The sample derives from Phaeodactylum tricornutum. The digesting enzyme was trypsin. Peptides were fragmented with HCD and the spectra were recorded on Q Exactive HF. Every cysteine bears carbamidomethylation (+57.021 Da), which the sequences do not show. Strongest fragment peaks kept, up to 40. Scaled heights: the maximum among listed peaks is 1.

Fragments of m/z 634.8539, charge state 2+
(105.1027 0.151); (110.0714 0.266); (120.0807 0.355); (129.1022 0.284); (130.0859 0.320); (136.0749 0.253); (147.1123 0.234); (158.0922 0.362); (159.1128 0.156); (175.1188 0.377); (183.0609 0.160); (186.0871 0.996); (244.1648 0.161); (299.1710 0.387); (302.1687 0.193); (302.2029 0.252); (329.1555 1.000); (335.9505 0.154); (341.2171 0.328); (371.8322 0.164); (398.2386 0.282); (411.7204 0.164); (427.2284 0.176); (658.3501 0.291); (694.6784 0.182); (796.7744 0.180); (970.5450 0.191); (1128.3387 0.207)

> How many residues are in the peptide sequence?
The peptide has 12 residues.

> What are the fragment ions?
129.10	y1-H2O+
130.09	y1-NH3+
136.07	imm(Y)
147.11	y1+
158.09	a2+
186.09	b2+
244.16	y2+
299.17	b3+
341.22	y3+
398.24	y4+
658.35	y6+

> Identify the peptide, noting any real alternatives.
- NAIIAQPYGPPK (prob. 99%)